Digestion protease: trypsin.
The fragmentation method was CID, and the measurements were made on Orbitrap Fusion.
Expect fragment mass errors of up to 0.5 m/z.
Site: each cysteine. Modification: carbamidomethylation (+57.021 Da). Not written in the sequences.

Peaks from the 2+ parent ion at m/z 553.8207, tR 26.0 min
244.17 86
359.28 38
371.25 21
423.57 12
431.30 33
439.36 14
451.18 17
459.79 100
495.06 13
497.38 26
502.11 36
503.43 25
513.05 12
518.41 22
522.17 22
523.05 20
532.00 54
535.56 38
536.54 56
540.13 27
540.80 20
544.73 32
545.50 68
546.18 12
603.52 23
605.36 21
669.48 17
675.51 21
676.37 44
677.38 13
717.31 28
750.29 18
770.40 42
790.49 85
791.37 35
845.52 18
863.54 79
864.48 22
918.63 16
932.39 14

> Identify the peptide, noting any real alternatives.
1. TSKNATFIPK, 0.99

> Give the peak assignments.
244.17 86 y2
359.28 38 ?
371.25 21 ?
423.57 12 ?
431.30 33 b4
439.36 14 ?
451.18 17 ?
459.79 100 y8^2
495.06 13 ?
497.38 26 ?
502.11 36 b5
503.43 25 y9^2
513.05 12 ?
518.41 22 ?
522.17 22 ?
523.05 20 ?
532.00 54 ?
535.56 38 ?
536.54 56 ?
540.13 27 ?
540.80 20 ?
544.73 32 prec-H2O^2
545.50 68 ?
546.18 12 ?
603.52 23 b6
605.36 21 y5
669.48 17 ?
675.51 21 ?
676.37 44 y6
677.38 13 y6 13C
717.31 28 ?
750.29 18 b7
770.40 42 ?
790.49 85 y7
791.37 35 y7 13C
845.52 18 b8-H2O
863.54 79 b8
864.48 22 b8 13C
918.63 16 y8
932.39 14 ?

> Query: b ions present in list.
b4, b5, b6, b7 and b8.

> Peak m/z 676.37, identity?
m/z 676.37, ion y6, the last 6 residues (ATFIPK), charge 1+.

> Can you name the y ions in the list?
y2, y5, y6, y7, y8 and y9.